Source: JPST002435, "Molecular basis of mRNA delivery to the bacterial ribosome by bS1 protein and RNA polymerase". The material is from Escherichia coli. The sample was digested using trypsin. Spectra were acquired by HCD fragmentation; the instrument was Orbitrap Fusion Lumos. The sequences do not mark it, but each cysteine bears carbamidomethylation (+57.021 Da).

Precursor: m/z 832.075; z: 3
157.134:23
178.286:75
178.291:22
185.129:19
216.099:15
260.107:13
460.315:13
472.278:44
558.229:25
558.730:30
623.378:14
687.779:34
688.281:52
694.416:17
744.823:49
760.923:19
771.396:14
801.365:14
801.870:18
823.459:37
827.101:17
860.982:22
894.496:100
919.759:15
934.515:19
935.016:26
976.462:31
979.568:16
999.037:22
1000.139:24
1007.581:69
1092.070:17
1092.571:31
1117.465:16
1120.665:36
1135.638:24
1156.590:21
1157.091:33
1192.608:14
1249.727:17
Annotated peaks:
460.315,y4
623.378,y5
694.416,y6
823.459,y7
894.496,y8
1007.581,y9
1120.665,y10
558.229,b10++
687.779,b12++
558.730,b10++ 13C
688.281,b12++ 13C
Shortlist:
- M[+15.9949]VHN[-17.0265]GIEYGDMQLIAEAYSLLK - 25%
- MVHN[-17.0265]GIEYGDM[+15.9949]QLIAEAYSLLK - 5%